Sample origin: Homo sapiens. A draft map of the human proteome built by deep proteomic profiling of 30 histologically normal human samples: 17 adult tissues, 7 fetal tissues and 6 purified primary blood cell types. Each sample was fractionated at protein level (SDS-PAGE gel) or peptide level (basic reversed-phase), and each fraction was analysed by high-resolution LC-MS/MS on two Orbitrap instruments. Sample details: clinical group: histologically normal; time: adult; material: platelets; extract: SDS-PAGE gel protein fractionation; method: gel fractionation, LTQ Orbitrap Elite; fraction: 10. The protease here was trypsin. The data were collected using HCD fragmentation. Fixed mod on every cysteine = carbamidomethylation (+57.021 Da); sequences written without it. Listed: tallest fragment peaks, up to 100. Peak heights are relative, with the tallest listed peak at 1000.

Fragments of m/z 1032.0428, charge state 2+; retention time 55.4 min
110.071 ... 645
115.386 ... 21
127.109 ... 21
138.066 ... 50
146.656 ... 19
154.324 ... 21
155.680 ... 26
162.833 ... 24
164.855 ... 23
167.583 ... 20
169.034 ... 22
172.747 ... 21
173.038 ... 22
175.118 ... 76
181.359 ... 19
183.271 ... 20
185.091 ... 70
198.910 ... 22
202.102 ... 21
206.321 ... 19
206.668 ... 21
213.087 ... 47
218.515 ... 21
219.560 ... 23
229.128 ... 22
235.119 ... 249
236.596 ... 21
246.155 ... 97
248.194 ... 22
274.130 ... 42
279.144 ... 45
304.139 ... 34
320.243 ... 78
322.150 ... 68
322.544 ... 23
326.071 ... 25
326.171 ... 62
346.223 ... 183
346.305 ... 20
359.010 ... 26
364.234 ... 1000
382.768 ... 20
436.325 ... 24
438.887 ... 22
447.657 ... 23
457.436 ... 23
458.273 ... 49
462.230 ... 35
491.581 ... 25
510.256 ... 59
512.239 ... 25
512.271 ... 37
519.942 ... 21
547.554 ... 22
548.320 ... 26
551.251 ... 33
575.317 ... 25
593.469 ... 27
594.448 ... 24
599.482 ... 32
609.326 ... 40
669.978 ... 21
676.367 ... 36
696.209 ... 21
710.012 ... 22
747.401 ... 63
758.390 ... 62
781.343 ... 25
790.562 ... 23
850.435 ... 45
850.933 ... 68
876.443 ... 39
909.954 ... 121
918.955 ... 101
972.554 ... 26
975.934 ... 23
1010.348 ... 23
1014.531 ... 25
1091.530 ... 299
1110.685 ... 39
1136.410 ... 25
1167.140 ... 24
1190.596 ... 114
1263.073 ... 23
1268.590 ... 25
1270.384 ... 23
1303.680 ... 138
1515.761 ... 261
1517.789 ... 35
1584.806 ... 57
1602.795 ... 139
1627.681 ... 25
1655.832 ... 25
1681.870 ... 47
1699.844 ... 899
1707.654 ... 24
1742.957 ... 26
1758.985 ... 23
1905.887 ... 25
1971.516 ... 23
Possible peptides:
  LLHPSPDLVSQEATLSEAR, probability 0.99
Elemental formula: C89H147N25O31
Calculated mass: 2062.0695 Da
Precursor error: +0.8 ppm
Explained intensity: 75%
From protein: C-Maf-inducing protein (CMIP, Q8IY22)
Location: 373-391
Organism: Homo sapiens
Neutral mass: 2062.071 Da
Residues the ladder does not order: P6-D7, S10-Q11, S16-E17
Ions assigned: 110.071 is immonium H, 175.118 is y1, 185.091 is int PS, 213.087 is int PD, 229.128 is y2-NH3, 235.119 is int HP, 246.155 is y2, 304.139 is int HPS-H2O, 322.150 is int HPS, 326.171 is int PDL, 346.223 is b3-H2O, 364.234 is b3, 462.230 is y4, 510.256 is int PSPDL, 512.271 is int PDLVS, 548.320 is b5, 575.317 is y5, 609.326 is int PSPDLV, 676.367 is y6, 747.401 is y7, 758.390 is y14 2+, 850.435 is y16 2+, 850.933 is y16 2+ iso1, 876.443 is y8, 909.954 is y17-H2O 2+, 918.955 is y17 2+, 972.554 is b9, 1091.530 is y10, 1190.596 is y11, 1303.680 is y12, 1515.761 is y14, 1584.806 is b15-NH3, 1602.795 is y15, 1699.844 is y16